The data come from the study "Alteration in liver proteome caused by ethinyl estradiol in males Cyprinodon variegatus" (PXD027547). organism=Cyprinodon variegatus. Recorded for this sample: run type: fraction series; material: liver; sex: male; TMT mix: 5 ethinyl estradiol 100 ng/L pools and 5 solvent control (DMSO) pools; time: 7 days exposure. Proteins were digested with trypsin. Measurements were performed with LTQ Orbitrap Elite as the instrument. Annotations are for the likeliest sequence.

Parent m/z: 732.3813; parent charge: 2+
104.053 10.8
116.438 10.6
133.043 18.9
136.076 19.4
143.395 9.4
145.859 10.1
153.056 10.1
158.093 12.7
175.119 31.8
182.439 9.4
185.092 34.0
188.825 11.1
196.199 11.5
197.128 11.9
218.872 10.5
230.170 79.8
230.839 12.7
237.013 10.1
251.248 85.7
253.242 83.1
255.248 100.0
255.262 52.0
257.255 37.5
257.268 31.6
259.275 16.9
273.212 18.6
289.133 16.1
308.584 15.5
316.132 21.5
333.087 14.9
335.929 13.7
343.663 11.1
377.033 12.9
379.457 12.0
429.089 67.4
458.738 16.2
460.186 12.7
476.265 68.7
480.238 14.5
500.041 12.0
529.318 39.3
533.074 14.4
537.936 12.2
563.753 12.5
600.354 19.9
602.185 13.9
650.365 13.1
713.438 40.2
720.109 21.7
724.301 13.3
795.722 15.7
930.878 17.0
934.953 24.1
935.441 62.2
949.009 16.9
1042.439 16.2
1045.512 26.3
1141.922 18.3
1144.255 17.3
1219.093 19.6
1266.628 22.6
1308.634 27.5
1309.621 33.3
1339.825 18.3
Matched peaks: 230.17 = cleaved tag, 476.27 = y4, 935.44 = y8, 713.44 = b5, 529.32 = b3, 175.12 = y1, 1045.51 = b8, 600.35 = b4, 133.04 = imm C(cam), 273.21 = a1, 289.13 = y2-NH3, 333.09 = internal C[Carbamidomethyl]DG, 460.19 = internal N[Deamidated]ALC[Carbamidomethyl], 158.09 = y1-NH3, 104.05 = imm M
Best match: [TMT6plex]-ALN[Deamidated]ALC[Carbamidomethyl]DGLMR
Confidence: almost certain
Mods: a TMT 6/10/11-plex tag on the N-terminus, deamidation on N3 and carbamidomethylation on C6; Chemical formula: C58[13C]4H107N16[15N]O19S2; Error: +0.4 ppm; Share of listed intensity explained: 30%; Bond coverage: 6 of 10; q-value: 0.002; Protein: Enoyl-CoA hydratase, mitochondrial (A0A3Q2FGB0); Protein positions: 58-68; Organism: Cyprinodon variegatus